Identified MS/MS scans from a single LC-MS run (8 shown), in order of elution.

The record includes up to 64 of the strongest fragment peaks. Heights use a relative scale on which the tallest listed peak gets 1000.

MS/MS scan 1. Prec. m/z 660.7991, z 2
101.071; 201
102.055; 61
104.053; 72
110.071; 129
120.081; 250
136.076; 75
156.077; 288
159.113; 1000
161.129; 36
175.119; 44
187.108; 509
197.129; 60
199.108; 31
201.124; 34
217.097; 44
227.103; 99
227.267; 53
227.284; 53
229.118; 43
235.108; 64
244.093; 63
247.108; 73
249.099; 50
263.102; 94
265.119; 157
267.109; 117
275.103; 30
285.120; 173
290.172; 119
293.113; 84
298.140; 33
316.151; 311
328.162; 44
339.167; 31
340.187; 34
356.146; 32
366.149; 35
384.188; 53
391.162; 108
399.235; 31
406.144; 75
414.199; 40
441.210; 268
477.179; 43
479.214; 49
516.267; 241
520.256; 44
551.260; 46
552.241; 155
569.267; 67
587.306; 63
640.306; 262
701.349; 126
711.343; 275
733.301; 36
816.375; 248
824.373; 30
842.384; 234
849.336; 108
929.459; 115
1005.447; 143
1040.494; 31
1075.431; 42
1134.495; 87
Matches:
1. SVEYMAAQGVEH	confident, 99%
Theoretical neutral mass: 1319.5816 Da; Precursor mass error: +1.5 ppm
Ions assigned:
101.071; 201 <imm(Q)>
102.055; 61 <imm(E)>
104.053; 72 <imm(M)>
110.071; 129 <imm(H)>
120.081; 250 <n/a>
136.076; 75 <imm(Y)>
156.077; 288 <y1>
159.113; 1000 <a2>
161.129; 36 <n/a>
175.119; 44 <n/a>
187.108; 509 <b2>
197.129; 60 <n/a>
199.108; 31 <n/a>
201.124; 34 <VE-CO internal>
217.097; 44 <n/a>
227.103; 99 <n/a>
227.267; 53 <n/a>
227.284; 53 <n/a>
229.118; 43 <VE internal>
235.108; 64 <n/a>
244.093; 63 <n/a>
247.108; 73 <n/a>
249.099; 50 <n/a>
263.102; 94 <n/a>
265.119; 157 <EY-CO internal>
267.109; 117 <y2-H2O>
275.103; 30 <EY-H2O internal>
285.120; 173 <y2>
290.172; 119 <n/a>
293.113; 84 <EY internal>
298.140; 33 <b3-H2O>
316.151; 311 <b3>
328.162; 44 <AAQG internal>
339.167; 31 <n/a>
340.187; 34 <n/a>
356.146; 32 <n/a>
366.149; 35 <YMA internal>
384.188; 53 <y3>
391.162; 108 <n/a>
399.235; 31 <n/a>
406.144; 75 <n/a>
414.199; 40 <QGVE internal>
441.210; 268 <y4>
477.179; 43 <n/a>
479.214; 49 <b4>
516.267; 241 <n/a>
520.256; 44 <n/a>
551.260; 46 <y5-H2O>
552.241; 155 <y5-NH3>
569.267; 67 <y5>
587.306; 63 <n/a>
640.306; 262 <y6>
701.349; 126 <n/a>
711.343; 275 <y7>
733.301; 36 <n/a>
816.375; 248 <n/a>
824.373; 30 <y8-H2O>
842.384; 234 <y8>
849.336; 108 <n/a>
929.459; 115 <n/a>
1005.447; 143 <y9>
1040.494; 31 <n/a>
1075.431; 42 <n/a>
1134.495; 87 <y10>

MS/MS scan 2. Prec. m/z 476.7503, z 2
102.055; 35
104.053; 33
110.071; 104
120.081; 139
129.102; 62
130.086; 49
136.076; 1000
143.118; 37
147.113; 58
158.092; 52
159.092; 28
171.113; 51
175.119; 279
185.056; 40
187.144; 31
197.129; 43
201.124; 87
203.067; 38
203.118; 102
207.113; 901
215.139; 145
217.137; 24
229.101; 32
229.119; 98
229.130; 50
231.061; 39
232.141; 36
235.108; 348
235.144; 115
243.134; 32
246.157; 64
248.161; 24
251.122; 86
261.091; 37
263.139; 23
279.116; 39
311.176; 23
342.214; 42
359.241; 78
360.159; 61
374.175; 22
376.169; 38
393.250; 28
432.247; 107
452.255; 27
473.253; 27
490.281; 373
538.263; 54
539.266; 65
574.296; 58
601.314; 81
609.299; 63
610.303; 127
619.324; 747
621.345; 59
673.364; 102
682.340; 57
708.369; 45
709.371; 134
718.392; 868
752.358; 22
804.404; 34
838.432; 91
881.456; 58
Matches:
1. AYVEMLAR	confident, 99%
Theoretical neutral mass: 951.4848 Da; Precursor mass error: +1.3 ppm
Ions assigned:
102.055; 35 <imm(E)>
104.053; 33 <imm(M)>
110.071; 104 <n/a>
120.081; 139 <n/a>
129.102; 62 <n/a>
130.086; 49 <n/a>
136.076; 1000 <imm(Y)>
143.118; 37 <n/a>
147.113; 58 <n/a>
158.092; 52 <y1-NH3>
159.092; 28 <n/a>
171.113; 51 <n/a>
175.119; 279 <y1>
185.056; 40 <n/a>
187.144; 31 <n/a>
197.129; 43 <n/a>
201.124; 87 <VE-CO internal>
203.067; 38 <n/a>
203.118; 102 <n/a>
207.113; 901 <a2>
215.139; 145 <n/a>
217.137; 24 <n/a>
229.101; 32 <n/a>
229.119; 98 <VE internal>
229.130; 50 <y2-NH3>
231.061; 39 <n/a>
232.141; 36 <n/a>
235.108; 348 <b2>
235.144; 115 <YV-CO internal>
243.134; 32 <n/a>
246.157; 64 <y2>
248.161; 24 <n/a>
251.122; 86 <n/a>
261.091; 37 <EM internal>
263.139; 23 <YV internal>
279.116; 39 <n/a>
311.176; 23 <n/a>
342.214; 42 <y3-NH3>
359.241; 78 <y3>
360.159; 61 <VEM internal>
374.175; 22 <EML internal>
376.169; 38 <n/a>
393.250; 28 <n/a>
432.247; 107 <n/a>
452.255; 27 <n/a>
473.253; 27 <y4-NH3>
490.281; 373 <y4>
538.263; 54 <n/a>
539.266; 65 <n/a>
574.296; 58 <n/a>
601.314; 81 <y5-H2O>
609.299; 63 <n/a>
610.303; 127 <n/a>
619.324; 747 <y5>
621.345; 59 <n/a>
673.364; 102 <n/a>
682.340; 57 <n/a>
708.369; 45 <n/a>
709.371; 134 <n/a>
718.392; 868 <y6>
752.358; 22 <n/a>
804.404; 34 <n/a>
838.432; 91 <n/a>
881.456; 58 <y7>

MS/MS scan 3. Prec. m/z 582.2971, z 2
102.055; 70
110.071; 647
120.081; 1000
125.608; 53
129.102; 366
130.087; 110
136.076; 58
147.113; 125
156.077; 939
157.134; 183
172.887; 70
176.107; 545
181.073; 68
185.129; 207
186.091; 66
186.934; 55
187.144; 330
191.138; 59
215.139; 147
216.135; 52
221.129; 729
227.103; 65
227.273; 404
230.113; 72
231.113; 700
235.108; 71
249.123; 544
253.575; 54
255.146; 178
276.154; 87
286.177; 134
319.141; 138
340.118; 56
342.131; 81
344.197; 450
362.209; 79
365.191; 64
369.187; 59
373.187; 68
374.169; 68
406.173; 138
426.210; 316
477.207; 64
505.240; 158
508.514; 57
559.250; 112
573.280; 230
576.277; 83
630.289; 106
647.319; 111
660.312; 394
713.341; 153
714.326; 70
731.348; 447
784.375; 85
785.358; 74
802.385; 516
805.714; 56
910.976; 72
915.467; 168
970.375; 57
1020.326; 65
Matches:
1. FTIAASFGNVH	confident, 99%
Theoretical neutral mass: 1162.5771 Da; Precursor mass error: +2.2 ppm
Ions assigned:
102.055; 70 <n/a>
110.071; 647 <imm(H)>
120.081; 1000 <imm(F)>
125.608; 53 <n/a>
129.102; 366 <n/a>
130.087; 110 <n/a>
136.076; 58 <n/a>
147.113; 125 <n/a>
156.077; 939 <y1>
157.134; 183 <IA-CO internal>
172.887; 70 <n/a>
176.107; 545 <n/a>
181.073; 68 <n/a>
185.129; 207 <IA internal>
186.091; 66 <n/a>
186.934; 55 <n/a>
187.144; 330 <TI-CO internal>
191.138; 59 <n/a>
215.139; 147 <TI internal>
216.135; 52 <n/a>
221.129; 729 <a2>
227.103; 65 <n/a>
227.273; 404 <n/a>
230.113; 72 <AAS internal>
231.113; 700 <b2-H2O>
235.108; 71 <SF internal>
249.123; 544 <b2>
253.575; 54 <n/a>
255.146; 178 <y2>
276.154; 87 <n/a>
286.177; 134 <TIA internal>
319.141; 138 <FGN internal>
340.118; 56 <n/a>
342.131; 81 <n/a>
344.197; 450 <b3-H2O>
362.209; 79 <b3>
365.191; 64 <n/a>
369.187; 59 <y3>
373.187; 68 <n/a>
374.169; 68 <n/a>
406.173; 138 <SFGN internal>
426.210; 316 <y4>
477.207; 64 <n/a>
505.240; 158 <n/a>
508.514; 57 <n/a>
559.250; 112 <n/a>
573.280; 230 <y5>
576.277; 83 <n/a>
630.289; 106 <n/a>
647.319; 111 <n/a>
660.312; 394 <y6>
713.341; 153 <y7-H2O>
714.326; 70 <y7-NH3>
731.348; 447 <y7>
784.375; 85 <y8-H2O>
785.358; 74 <y8-NH3>
802.385; 516 <y8>
805.714; 56 <n/a>
910.976; 72 <n/a>
915.467; 168 <y9>
970.375; 57 <n/a>
1020.326; 65 <n/a>

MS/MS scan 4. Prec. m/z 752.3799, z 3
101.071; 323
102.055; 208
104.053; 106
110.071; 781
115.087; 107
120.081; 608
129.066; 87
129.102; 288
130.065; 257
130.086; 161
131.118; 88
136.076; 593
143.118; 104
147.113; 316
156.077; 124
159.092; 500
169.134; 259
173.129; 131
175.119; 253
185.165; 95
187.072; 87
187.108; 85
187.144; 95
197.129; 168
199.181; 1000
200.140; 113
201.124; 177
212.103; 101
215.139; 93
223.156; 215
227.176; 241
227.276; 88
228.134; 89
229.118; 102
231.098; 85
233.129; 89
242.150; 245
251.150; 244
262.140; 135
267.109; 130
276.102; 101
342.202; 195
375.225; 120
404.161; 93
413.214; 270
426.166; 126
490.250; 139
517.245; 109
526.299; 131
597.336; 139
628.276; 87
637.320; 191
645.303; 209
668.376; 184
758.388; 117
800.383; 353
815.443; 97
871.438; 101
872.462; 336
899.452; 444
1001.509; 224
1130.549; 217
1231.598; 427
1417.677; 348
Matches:
1. LIDANGGPVWTEEGFAALHEK selected as M+1	confident, 98%
Theoretical neutral mass: 2253.1066 Da
Ions assigned:
101.071; 323 <n/a>
102.055; 208 <imm(E)>
104.053; 106 <n/a>
110.071; 781 <imm(H)>
115.087; 107 <n/a>
120.081; 608 <imm(F)>
129.066; 87 <n/a>
129.102; 288 <y1-H2O>
130.065; 257 <n/a>
130.086; 161 <y1-NH3>
131.118; 88 <n/a>
136.076; 593 <n/a>
143.118; 104 <n/a>
147.113; 316 <y1>
156.077; 124 <n/a>
159.092; 500 <imm(W)>
169.134; 259 <PV-CO internal>
173.129; 131 <n/a>
175.119; 253 <n/a>
185.165; 95 <n/a>
187.072; 87 <DA internal>
187.108; 85 <n/a>
187.144; 95 <n/a>
197.129; 168 <PV internal>
199.181; 1000 <a2>
200.140; 113 <n/a>
201.124; 177 <ID-CO internal>
212.103; 101 <GGP internal>
215.139; 93 <n/a>
223.156; 215 <LH-CO internal>
227.176; 241 <b2>
227.276; 88 <n/a>
228.134; 89 <n/a>
229.118; 102 <ID internal>
231.098; 85 <TE internal>
233.129; 89 <n/a>
242.150; 245 <n/a>
251.150; 244 <LH internal>
262.140; 135 <n/a>
267.109; 130 <HE internal>
276.102; 101 <n/a>
342.202; 195 <b3>
375.225; 120 <n/a>
404.161; 93 <n/a>
413.214; 270 <y3>
426.166; 126 <n/a>
490.250; 139 <n/a>
517.245; 109 <n/a>
526.299; 131 <y4>
597.336; 139 <y5>
628.276; 87 <n/a>
637.320; 191 <n/a>
645.303; 209 <n/a>
668.376; 184 <y6>
758.388; 117 <n/a>
800.383; 353 <n/a>
815.443; 97 <y7>
871.438; 101 <n/a>
872.462; 336 <y8>
899.452; 444 <n/a>
1001.509; 224 <y9>
1130.549; 217 <y10>
1231.598; 427 <y11>
1417.677; 348 <y12>
Probable second peptide in the scan: LQM(ox)QQLQQNNIVYFDLDK (3+), giving 242.150 (b2); 262.140 (y2); 375.225 (y3); 490.250 (y4); 517.245 (b4); 637.320 (y5); 645.303 (b5); 758.388 (b6); 800.383 (y6); 899.452 (y7)

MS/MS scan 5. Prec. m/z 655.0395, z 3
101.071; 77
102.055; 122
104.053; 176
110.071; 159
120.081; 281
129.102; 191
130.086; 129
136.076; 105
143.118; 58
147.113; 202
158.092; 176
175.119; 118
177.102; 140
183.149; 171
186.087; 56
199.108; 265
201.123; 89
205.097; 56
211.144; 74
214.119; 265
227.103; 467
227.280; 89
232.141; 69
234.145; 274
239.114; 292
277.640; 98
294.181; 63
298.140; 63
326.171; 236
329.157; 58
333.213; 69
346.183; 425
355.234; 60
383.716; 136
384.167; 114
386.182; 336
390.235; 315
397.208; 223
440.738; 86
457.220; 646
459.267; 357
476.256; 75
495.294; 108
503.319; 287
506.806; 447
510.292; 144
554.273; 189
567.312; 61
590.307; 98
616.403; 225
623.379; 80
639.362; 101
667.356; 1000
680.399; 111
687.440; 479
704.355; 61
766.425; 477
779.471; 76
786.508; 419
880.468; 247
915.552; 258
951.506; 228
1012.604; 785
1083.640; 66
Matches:
1. THFAPIVNAPEVAILGVSK	confident, 99%
Theoretical neutral mass: 1962.0938 Da; Precursor mass error: +1.4 ppm
Ions assigned:
101.071; 77 <n/a>
102.055; 122 <imm(E)>
104.053; 176 <n/a>
110.071; 159 <imm(H)>
120.081; 281 <imm(F)>
129.102; 191 <y1-H2O>
130.086; 129 <y1-NH3>
136.076; 105 <n/a>
143.118; 58 <n/a>
147.113; 202 <y1>
158.092; 176 <NA-CO internal>
175.119; 118 <n/a>
177.102; 140 <n/a>
183.149; 171 <PI-CO internal>
186.087; 56 <NA internal>
199.108; 265 <PE-CO internal>
201.123; 89 <n/a>
205.097; 56 <n/a>
211.144; 74 <PI internal>
214.119; 265 <VN internal>
227.103; 467 <PE internal>
227.280; 89 <n/a>
232.141; 69 <n/a>
234.145; 274 <y2>
239.114; 292 <b2>
277.640; 98 <b5 2+>
294.181; 63 <n/a>
298.140; 63 <APE internal>
326.171; 236 <PEV internal>
329.157; 58 <n/a>
333.213; 69 <y3>
346.183; 425 <n/a>
355.234; 60 <AILG internal>
383.716; 136 <b7 2+>
384.167; 114 <n/a>
386.182; 336 <b3>
390.235; 315 <y4>
397.208; 223 <APEV internal>
440.738; 86 <b8 2+>
457.220; 646 <b4>
459.267; 357 <n/a>
476.256; 75 <b9 2+>
495.294; 108 <PIVNA internal>
503.319; 287 <y5>
506.806; 447 <y10 2+>
510.292; 144 <PEVAI internal>
554.273; 189 <b5>
567.312; 61 <n/a>
590.307; 98 <n/a>
616.403; 225 <y6>
623.379; 80 <PEVAIL internal>
639.362; 101 <a6>
667.356; 1000 <b6>
680.399; 111 <n/a>
687.440; 479 <y7>
704.355; 61 <n/a>
766.425; 477 <b7>
779.471; 76 <n/a>
786.508; 419 <y8>
880.468; 247 <b8>
915.552; 258 <y9>
951.506; 228 <b9>
1012.604; 785 <y10>
1083.640; 66 <y11>

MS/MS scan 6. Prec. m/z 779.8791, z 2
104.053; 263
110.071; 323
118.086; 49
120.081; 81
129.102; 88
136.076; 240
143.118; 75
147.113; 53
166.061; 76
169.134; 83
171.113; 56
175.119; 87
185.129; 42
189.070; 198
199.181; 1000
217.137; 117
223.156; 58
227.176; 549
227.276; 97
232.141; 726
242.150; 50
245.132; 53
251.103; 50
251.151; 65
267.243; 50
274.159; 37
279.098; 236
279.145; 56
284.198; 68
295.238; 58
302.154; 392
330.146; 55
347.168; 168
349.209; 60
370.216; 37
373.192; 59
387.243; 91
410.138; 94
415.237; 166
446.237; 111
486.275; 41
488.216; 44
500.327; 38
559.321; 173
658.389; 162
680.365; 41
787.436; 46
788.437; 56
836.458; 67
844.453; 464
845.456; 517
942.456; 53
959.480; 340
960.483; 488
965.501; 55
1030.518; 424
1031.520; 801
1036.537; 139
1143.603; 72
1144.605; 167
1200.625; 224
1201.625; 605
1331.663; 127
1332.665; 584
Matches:
1. YDMIAEGVSMITTK	fairly confident, 90%
Theoretical neutral mass: 1557.7419 Da; Precursor mass error: +1.1 ppm
Ions assigned:
104.053; 263 <imm(M)>
110.071; 323 <n/a>
118.086; 49 <n/a>
120.081; 81 <n/a>
129.102; 88 <y1-H2O>
136.076; 240 <imm(Y)>
143.118; 75 <n/a>
147.113; 53 <y1>
166.061; 76 <n/a>
169.134; 83 <n/a>
171.113; 56 <n/a>
175.119; 87 <n/a>
185.129; 42 <n/a>
189.070; 198 <n/a>
199.181; 1000 <n/a>
217.137; 117 <n/a>
223.156; 58 <n/a>
227.176; 549 <n/a>
227.276; 97 <n/a>
232.141; 726 <n/a>
242.150; 50 <n/a>
245.132; 53 <n/a>
251.103; 50 <a2>
251.151; 65 <n/a>
267.243; 50 <n/a>
274.159; 37 <n/a>
279.098; 236 <b2>
279.145; 56 <n/a>
284.198; 68 <n/a>
295.238; 58 <n/a>
302.154; 392 <n/a>
330.146; 55 <n/a>
347.168; 168 <n/a>
349.209; 60 <y3>
370.216; 37 <n/a>
373.192; 59 <n/a>
387.243; 91 <n/a>
410.138; 94 <b3>
415.237; 166 <n/a>
446.237; 111 <n/a>
486.275; 41 <n/a>
488.216; 44 <n/a>
500.327; 38 <n/a>
559.321; 173 <n/a>
658.389; 162 <n/a>
680.365; 41 <y6>
787.436; 46 <n/a>
788.437; 56 <n/a>
836.458; 67 <y8>
844.453; 464 <n/a>
845.456; 517 <n/a>
942.456; 53 <n/a>
959.480; 340 <n/a>
960.483; 488 <n/a>
965.501; 55 <y9>
1030.518; 424 <n/a>
1031.520; 801 <n/a>
1036.537; 139 <y10>
1143.603; 72 <n/a>
1144.605; 167 <n/a>
1200.625; 224 <n/a>
1201.625; 605 <n/a>
1331.663; 127 <n/a>
1332.665; 584 <n/a>

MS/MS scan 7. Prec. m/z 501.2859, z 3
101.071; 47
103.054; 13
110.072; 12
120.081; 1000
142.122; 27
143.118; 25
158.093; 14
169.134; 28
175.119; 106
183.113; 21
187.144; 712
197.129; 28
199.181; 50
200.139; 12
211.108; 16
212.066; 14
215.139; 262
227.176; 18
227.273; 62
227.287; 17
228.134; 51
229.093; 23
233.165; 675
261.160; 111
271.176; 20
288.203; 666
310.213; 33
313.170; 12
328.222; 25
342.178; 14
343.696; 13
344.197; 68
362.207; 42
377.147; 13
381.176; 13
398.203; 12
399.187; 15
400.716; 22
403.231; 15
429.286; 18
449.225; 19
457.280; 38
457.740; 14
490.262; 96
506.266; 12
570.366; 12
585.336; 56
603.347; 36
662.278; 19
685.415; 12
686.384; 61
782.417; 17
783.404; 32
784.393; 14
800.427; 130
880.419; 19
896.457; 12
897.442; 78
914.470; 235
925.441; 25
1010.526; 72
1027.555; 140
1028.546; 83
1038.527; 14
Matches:
1. FITIINNT(-h2o)LSDIR	fairly confident, 90%
Theoretical neutral mass: 1500.8300 Da; Precursor mass error: +3.9 ppm
Ions assigned:
101.071; 47 <n/a>
103.054; 13 <n/a>
110.072; 12 <n/a>
120.081; 1000 <imm(F)>
142.122; 27 <n/a>
143.118; 25 <n/a>
158.093; 14 <y1-NH3>
169.134; 28 <T(-h2o)L-CO internal>
175.119; 106 <y1>
183.113; 21 <n/a>
187.144; 712 <IT-CO internal>
197.129; 28 <T(-h2o)L internal>
199.181; 50 <II-CO internal>
200.139; 12 <IN-CO internal>
211.108; 16 <n/a>
212.066; 14 <n/a>
215.139; 262 <IT internal>
227.176; 18 <II internal>
227.273; 62 <n/a>
227.287; 17 <n/a>
228.134; 51 <IN internal>
229.093; 23 <NN internal>
233.165; 675 <a2>
261.160; 111 <b2>
271.176; 20 <y2-NH3>
288.203; 666 <y2>
310.213; 33 <ITI-H2O internal>
313.170; 12 <n/a>
328.222; 25 <ITI internal>
342.178; 14 <INN internal>
343.696; 13 <y6 2+>
344.197; 68 <b3-H2O>
362.207; 42 <b3>
377.147; 13 <n/a>
381.176; 13 <n/a>
398.203; 12 <NT(-h2o)LS internal>
399.187; 15 <T(-h2o)LSD internal>
400.716; 22 <y7 2+>
403.231; 15 <y3>
429.286; 18 <n/a>
449.225; 19 <y8-NH3 2+>
457.280; 38 <b4-H2O>
457.740; 14 <y8 2+>
490.262; 96 <y4>
506.266; 12 <n/a>
570.366; 12 <b5-H2O>
585.336; 56 <y5-H2O>
603.347; 36 <y5>
662.278; 19 <n/a>
685.415; 12 <n/a>
686.384; 61 <y6>
782.417; 17 <y7-H2O>
783.404; 32 <y7-NH3>
784.393; 14 <n/a>
800.427; 130 <y7>
880.419; 19 <n/a>
896.457; 12 <y8-H2O>
897.442; 78 <y8-NH3>
914.470; 235 <y8>
925.441; 25 <n/a>
1010.526; 72 <y9-NH3>
1027.555; 140 <y9>
1028.546; 83 <n/a>
1038.527; 14 <n/a>

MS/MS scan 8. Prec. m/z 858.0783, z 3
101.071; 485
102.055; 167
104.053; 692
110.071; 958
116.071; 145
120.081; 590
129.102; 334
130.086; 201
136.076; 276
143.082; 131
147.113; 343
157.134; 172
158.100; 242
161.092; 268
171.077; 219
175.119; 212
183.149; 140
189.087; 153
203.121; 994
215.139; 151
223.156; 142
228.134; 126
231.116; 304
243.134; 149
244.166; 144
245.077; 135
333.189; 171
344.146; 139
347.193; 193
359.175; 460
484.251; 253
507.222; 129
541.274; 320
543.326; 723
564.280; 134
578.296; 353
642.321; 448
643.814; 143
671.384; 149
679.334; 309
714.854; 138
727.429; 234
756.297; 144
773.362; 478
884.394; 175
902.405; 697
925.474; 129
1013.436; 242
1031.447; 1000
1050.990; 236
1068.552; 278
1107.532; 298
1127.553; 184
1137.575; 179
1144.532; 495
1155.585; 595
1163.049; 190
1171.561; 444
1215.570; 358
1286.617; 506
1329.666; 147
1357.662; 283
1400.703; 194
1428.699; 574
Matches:
1. MVQIVRPEDSMAALEEMTGHAEK	confident, 99%
Theoretical neutral mass: 2571.2131 Da; Precursor mass error: -0.0 ppm
Ions assigned:
101.071; 485 <imm(Q)>
102.055; 167 <imm(E)>
104.053; 692 <imm(M)>
110.071; 958 <imm(H)>
116.071; 145 <n/a>
120.081; 590 <n/a>
129.102; 334 <y1-H2O>
130.086; 201 <y1-NH3>
136.076; 276 <n/a>
143.082; 131 <AA internal>
147.113; 343 <y1>
157.134; 172 <n/a>
158.100; 242 <n/a>
161.092; 268 <n/a>
171.077; 219 <n/a>
175.119; 212 <n/a>
183.149; 140 <n/a>
189.087; 153 <n/a>
203.121; 994 <a2>
215.139; 151 <LE-CO internal>
223.156; 142 <n/a>
228.134; 126 <VQ internal>
231.116; 304 <b2>
243.134; 149 <LE internal>
244.166; 144 <n/a>
245.077; 135 <ED internal>
333.189; 171 <n/a>
344.146; 139 <n/a>
347.193; 193 <y3>
359.175; 460 <b3>
484.251; 253 <y4>
507.222; 129 <y9-H2O 2+>
541.274; 320 <y5>
543.326; 723 <n/a>
564.280; 134 <n/a>
578.296; 353 <b10 2+>
642.321; 448 <y6>
643.814; 143 <b11 2+>
671.384; 149 <n/a>
679.334; 309 <b12 2+>
714.854; 138 <b13 2+>
727.429; 234 <b6>
756.297; 144 <n/a>
773.362; 478 <y7>
884.394; 175 <y8-H2O>
902.405; 697 <y8>
925.474; 129 <n/a>
1013.436; 242 <y9-H2O>
1031.447; 1000 <y9>
1050.990; 236 <y19 2+>
1068.552; 278 <b9>
1107.532; 298 <y20 2+>
1127.553; 184 <n/a>
1137.575; 179 <b10-H2O>
1144.532; 495 <y10>
1155.585; 595 <b10>
1163.049; 190 <y21-NH3 2+>
1171.561; 444 <y21 2+>
1215.570; 358 <y11>
1286.617; 506 <b11>
1329.666; 147 <a12>
1357.662; 283 <b12>
1400.703; 194 <a13>
1428.699; 574 <b13>

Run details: Protein digestion was performed with trypsin. These are HCD spectra.